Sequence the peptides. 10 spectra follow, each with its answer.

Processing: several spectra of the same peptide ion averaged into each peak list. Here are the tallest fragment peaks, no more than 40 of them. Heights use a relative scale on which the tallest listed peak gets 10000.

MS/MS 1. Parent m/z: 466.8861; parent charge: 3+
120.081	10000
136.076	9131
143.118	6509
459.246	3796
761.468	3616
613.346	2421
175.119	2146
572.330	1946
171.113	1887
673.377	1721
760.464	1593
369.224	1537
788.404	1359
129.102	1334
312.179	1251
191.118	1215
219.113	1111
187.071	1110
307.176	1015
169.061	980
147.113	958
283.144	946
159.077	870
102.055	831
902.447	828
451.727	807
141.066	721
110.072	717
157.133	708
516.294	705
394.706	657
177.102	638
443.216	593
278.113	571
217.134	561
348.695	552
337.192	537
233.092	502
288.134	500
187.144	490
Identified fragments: 175.119 (y1); 312.179 (y2); 459.246 (y3); 572.330 (y4); 673.377 (y5); 337.192 (y5 2+); 788.404 (y6); 394.706 (y6 2+); 902.447 (y7); 451.727 (y7 2+); 187.071 (b2); 443.216 (y7-NH3 2+); 169.061 (b2-H2O); 102.055 (a1); 159.077 (a2); 278.113 (internal YN); 110.072 (imm(H)); 120.081 (imm(F)); 136.076 (imm(Y))
Putative IDs: {"EGFYNN[Deamidated]TIFHR": "98%"}
Elemental formula: C64H87N17O19
Matched intensity: 57%
Protein match: Peptidyl-prolyl cis-trans isomerase B (ppiB, P23869)
Organism: Escherichia coli

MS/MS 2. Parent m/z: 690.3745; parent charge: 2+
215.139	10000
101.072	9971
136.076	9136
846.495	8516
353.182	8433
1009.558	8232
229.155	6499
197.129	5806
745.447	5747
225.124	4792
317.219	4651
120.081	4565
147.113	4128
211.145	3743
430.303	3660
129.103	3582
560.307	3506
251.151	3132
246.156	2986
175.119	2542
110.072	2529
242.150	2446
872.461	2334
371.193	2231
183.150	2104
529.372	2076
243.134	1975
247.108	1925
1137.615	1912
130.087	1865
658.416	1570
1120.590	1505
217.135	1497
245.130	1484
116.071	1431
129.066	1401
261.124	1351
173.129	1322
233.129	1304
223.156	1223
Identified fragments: 147.113 (y1); 317.219 (y3); 430.303 (y4); 529.372 (y5); 658.416 (y6); 745.447 (y7); 846.495 (y8); 1009.558 (y9); 1137.615 (y10); 243.134 (b2); 371.193 (b3); 129.103 (y1-H2O); 130.087 (y1-NH3); 560.307 (y10-H2O 2+); 225.124 (b2-H2O); 353.182 (b3-H2O); 215.139 (a2); 242.150 (internal LQ); 101.072 (imm(Q)); 136.076 (imm(Y))
Putative IDs: {"ELQYTSEVLGLK": "99%"}
Elemental formula: C62H102N14O21
Matched intensity: 66%

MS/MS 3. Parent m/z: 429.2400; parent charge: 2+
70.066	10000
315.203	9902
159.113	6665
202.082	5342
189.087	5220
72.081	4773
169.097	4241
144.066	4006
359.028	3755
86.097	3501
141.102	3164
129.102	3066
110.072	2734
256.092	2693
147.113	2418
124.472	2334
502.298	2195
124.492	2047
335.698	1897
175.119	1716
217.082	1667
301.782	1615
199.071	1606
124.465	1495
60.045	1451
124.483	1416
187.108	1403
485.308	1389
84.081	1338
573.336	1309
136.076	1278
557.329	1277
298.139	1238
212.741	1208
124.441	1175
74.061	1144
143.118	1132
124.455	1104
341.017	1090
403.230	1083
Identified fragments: 147.113 (y1); 315.203 (y3); 485.308 (y5); 217.082 (b2); 129.102 (y1-H2O); 199.071 (b2-H2O); 256.092 (b3-H2O); 189.087 (a2); 70.066 (imm(P)); 72.081 (imm(V)); 74.061 (imm(T)); 84.081 (imm(K-NH3)); 86.097 (imm(L/I))
Putative IDs: {"DTGVGIPAK": "99%"}
Elemental formula: C37H64N10O13
Matched intensity: 45%
Protein match: Sensor histidine kinase RcsC (rcsC, P0DMC5)
Organism: Escherichia coli

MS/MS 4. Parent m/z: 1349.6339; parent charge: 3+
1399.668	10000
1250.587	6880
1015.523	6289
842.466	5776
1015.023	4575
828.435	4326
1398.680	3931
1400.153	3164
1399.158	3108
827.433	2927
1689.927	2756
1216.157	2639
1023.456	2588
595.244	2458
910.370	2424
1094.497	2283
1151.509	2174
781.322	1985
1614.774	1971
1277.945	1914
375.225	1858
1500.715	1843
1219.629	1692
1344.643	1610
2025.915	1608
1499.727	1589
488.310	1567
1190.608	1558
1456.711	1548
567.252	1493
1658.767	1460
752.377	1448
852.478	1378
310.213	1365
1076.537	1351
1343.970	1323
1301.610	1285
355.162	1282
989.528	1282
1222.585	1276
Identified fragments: 375.225 (y3); 488.310 (y4); 842.466 (y7); 989.528 (y8); 1190.608 (y10); 1456.711 (y12); 1658.767 (y14); 2025.915 (y17); 1399.158 (y23 2+); 595.244 (b6); 781.322 (b7); 910.370 (b8); 1023.456 (b9); 1094.497 (b10); 1151.509 (b11); 1250.587 (b12); 567.252 (b11-H2O 2+); 1222.585 (a12); 1343.970 (parent-NH3 3+); 310.213 (internal PVL); 355.162 (internal PQE); 1399.668 (y23 2+ isotope); 1400.153 (y23 2+ 2nd isotope)
Putative IDs: {"DTPSGHWEIAGVPVLFEWGYFSDHENSFPQELLDK": "90%"}
Elemental formula: C188H260N44O57
Matched intensity: 58%
Protein match: Phosphopentomutase (deoB, P0A6K6)
Organism: Escherichia coli

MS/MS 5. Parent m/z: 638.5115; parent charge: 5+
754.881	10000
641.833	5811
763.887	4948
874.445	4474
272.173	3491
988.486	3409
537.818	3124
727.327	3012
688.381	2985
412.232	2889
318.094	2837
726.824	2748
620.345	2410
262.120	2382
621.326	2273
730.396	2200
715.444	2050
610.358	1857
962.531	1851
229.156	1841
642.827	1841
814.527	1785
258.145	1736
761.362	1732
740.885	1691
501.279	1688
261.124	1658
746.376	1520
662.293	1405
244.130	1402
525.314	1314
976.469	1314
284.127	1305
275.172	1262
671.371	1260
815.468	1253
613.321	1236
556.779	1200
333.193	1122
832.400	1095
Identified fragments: 275.172 (y2); 412.232 (y3); 525.314 (y4); 688.381 (y5); 874.445 (y7); 988.486 (y8); 726.824 (y12 2+); 763.887 (b14 2+); 258.145 (y2-NH3); 662.293 (b6-H2O); 761.362 (b7-H2O); 976.469 (b9-NH3); 556.779 (b10-H2O 2+); 613.321 (b11-H2O 2+); 641.833 (b12-H2O 2+); 754.881 (b14-H2O 2+); 262.120 (internal FN); 284.127 (internal GPE); 318.094 (internal SDD); 727.327 (y12 2+ isotope)
Putative IDs: {"ELEGHNVLTHLGPEPLSDDFNGEYLHQK": "90%"}
Elemental formula: C141H210N38O47
Matched intensity: 61%
Protein match: Formamidopyrimidine-DNA glycosylase (mutM, P05523)
Organism: Escherichia coli

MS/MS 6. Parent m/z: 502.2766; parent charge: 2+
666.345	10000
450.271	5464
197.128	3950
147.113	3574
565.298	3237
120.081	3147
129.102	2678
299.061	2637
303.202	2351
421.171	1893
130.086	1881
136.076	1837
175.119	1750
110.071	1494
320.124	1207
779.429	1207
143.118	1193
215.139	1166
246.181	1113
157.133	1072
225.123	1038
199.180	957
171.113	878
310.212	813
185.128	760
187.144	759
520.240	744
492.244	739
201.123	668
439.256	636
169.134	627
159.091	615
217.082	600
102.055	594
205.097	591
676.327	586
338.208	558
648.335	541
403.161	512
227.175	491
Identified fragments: 147.113 (y1); 246.181 (y2); 303.202 (y3); 450.271 (y4); 565.298 (y5); 666.345 (y6); 779.429 (y7); 225.123 (b2); 338.208 (b3); 439.256 (b4); 129.102 (y1-H2O); 130.086 (y1-NH3); 648.335 (y6-H2O); 197.128 (a2); 310.212 (a3); 187.144 (internal IT-CO); 199.180 (internal LI-CO); 205.097 (internal FG); 215.139 (internal IT); 217.082 (internal TD); 227.175 (internal LI); 320.124 (internal DFG); 421.171 (internal TDFG); 120.081 (imm(F))
Putative IDs: {"E[Glu->pyro-Glu]LITDFGVK": "99%"}
Elemental formula: C47H74N10O14
Matched intensity: 75%
Protein match: Purine nucleoside phosphorylase DeoD-type (deoD, P0ABP8)
Organism: Escherichia coli

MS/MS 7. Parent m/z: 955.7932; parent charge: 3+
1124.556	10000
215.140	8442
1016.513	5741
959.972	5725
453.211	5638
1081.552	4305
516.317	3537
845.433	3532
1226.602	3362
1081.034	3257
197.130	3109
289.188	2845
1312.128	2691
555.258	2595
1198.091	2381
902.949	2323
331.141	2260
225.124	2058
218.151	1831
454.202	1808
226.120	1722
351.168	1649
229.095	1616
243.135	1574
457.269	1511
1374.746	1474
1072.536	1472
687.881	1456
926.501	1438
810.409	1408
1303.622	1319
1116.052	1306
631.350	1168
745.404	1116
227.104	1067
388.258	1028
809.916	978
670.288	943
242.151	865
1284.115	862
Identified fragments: 218.151 (y2); 289.188 (y3); 388.258 (y4); 516.317 (y5); 631.350 (y6); 1374.746 (y12); 687.881 (y12 2+); 809.916 (y14 2+); 845.433 (y15 2+); 902.949 (y16 2+); 959.972 (y17 2+); 1016.513 (y18 2+); 1081.034 (y19 2+); 1124.556 (y20 2+); 1198.091 (y21 2+); 1226.602 (y22 2+); 1312.128 (y24 2+); 243.135 (b2); 1303.622 (y24-NH3 2+); 225.124 (b2-H2O); 453.211 (b5-H2O); 215.140 (a2); 229.095 (internal GNG); 242.151 (internal VAA); 810.409 (y14 2+ isotope); 1081.552 (y19 2+ isotope)
Putative IDs: {"EIGNGFSELNDAEDQAQRFLDQVAAK": "99%"}
Elemental formula: C122H189N35O45
Matched intensity: 78%
Protein match: Lysine--tRNA ligase (lysS, P0A8N3)
Organism: Escherichia coli

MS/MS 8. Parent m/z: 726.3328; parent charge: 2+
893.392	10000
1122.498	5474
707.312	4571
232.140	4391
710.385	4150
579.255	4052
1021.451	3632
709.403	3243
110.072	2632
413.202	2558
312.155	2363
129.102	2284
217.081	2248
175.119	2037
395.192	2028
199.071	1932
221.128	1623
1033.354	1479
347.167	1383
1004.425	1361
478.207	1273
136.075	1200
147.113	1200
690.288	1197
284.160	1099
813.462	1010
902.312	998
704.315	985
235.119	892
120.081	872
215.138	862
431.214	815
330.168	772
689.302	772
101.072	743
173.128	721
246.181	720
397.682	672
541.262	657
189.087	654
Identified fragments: 175.119 (y1); 232.140 (y2); 347.167 (y3); 478.207 (y4); 579.255 (y5); 707.312 (y6); 893.392 (y7); 1021.451 (y8); 1122.498 (y9); 217.081 (b2); 330.168 (b3); 431.214 (b4); 689.302 (y6-H2O); 690.288 (y6-NH3); 1004.425 (y8-NH3); 199.071 (b2-H2O); 312.155 (b3-H2O); 413.202 (b4-H2O); 541.262 (b5-H2O); 189.087 (a2); 215.138 (internal IT); 101.072 (imm(Q))
Putative IDs: {"ESITQWQTMDGR": "99%"}
Elemental formula: C60H94N18O22S
Matched intensity: 66%
Protein match: L-carnitine CoA-transferase (caiB, P31572)
Organism: Escherichia coli

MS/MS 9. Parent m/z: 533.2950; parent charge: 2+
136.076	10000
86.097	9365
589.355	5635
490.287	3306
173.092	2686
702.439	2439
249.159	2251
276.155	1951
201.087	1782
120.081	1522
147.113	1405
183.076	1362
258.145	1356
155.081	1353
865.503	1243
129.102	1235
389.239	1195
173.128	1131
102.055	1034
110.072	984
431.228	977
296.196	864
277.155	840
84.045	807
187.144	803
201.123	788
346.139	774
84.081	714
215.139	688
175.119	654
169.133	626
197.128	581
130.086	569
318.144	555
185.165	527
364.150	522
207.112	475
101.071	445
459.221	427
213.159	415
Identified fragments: 147.113 (y1); 276.155 (y2); 389.239 (y3); 490.287 (y4); 589.355 (y5); 702.439 (y6); 865.503 (y7); 201.087 (b2); 364.150 (b3); 129.102 (y1-H2O); 130.086 (y1-NH3); 258.145 (y2-H2O); 183.076 (b2-H2O); 346.139 (b3-H2O); 459.221 (b4-H2O); 102.055 (a1); 173.092 (a2); 173.128 (internal VT-CO); 185.165 (internal IV-CO); 187.144 (internal TI-CO); 197.128 (internal TI-H2O); 201.123 (internal VT); 213.159 (internal IV); 215.139 (internal TI); 249.159 (internal YI-CO); 277.155 (internal YI); 84.045 (imm(E-H2O)); 84.081 (imm(K-NH3)); 86.097 (imm(L/I)); 136.076 (imm(Y))
Putative IDs: {"EAYIVTIEK": "99%"}
Elemental formula: C49H80N10O16
Matched intensity: 87%
Protein match: Uncharacterized protein YaiA (yaiA, P0AAN5)
Organism: Escherichia coli

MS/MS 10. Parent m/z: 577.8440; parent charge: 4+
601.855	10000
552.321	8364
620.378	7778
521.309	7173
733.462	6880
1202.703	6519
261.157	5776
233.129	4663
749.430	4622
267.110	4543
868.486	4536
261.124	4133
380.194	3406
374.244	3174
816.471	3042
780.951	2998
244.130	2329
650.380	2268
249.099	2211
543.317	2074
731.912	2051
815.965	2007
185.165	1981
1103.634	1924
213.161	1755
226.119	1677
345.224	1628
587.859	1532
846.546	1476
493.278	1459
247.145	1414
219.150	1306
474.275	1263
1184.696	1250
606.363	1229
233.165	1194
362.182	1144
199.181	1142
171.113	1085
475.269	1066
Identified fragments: 261.157 (y2); 374.244 (y3); 521.309 (y4); 620.378 (y5); 733.462 (y6); 846.546 (y7); 267.110 (b2); 380.194 (b3); 493.278 (b4); 247.145 (b4 2+); 606.363 (b5); 474.275 (b8 2+); 1103.634 (b10); 552.321 (b10 2+); 1202.703 (b11); 601.855 (b11 2+); 650.380 (b12 2+); 731.912 (b13 2+); 244.130 (y2-NH3); 249.099 (b2-H2O); 362.182 (b3-H2O); 475.269 (b4-H2O); 543.317 (b10-H2O 2+); 1184.696 (b11-H2O); 171.113 (internal LG); 185.165 (internal IV-CO); 213.161 (internal IV); 233.129 (internal PY-CO); 261.124 (internal PY)
Putative IDs: {"EHILLGRQVGVPYIIVFLNK": "99%"}
Elemental formula: C110H178N28O26
Matched intensity: 80%

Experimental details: Source organism: Escherichia coli. For these spectra the fragmentation method was HCD.